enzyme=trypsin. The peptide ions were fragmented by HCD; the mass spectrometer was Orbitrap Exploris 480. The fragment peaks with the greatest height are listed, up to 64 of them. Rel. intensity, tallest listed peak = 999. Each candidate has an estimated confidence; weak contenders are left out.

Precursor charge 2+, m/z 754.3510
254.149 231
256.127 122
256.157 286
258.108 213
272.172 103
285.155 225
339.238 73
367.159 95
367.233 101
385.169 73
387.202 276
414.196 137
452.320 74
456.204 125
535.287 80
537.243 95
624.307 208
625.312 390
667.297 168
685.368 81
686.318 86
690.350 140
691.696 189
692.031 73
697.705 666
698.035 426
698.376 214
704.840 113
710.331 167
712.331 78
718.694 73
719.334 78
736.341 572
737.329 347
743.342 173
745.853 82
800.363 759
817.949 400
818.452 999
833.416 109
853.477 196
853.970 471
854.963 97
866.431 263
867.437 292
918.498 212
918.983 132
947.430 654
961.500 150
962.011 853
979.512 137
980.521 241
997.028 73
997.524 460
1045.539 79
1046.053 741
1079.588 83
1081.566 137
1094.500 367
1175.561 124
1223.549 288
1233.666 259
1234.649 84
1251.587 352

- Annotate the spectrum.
  285.155: b3, 387.202: y3, 414.196: b4, 667.297: y12-H2O^2, 686.318: y6, 743.342: y7, 800.363: y8, 947.430: y9, 1094.500: y10, 1223.549: y11

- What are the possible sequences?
  GVQEFFGGGNQPDR (99%)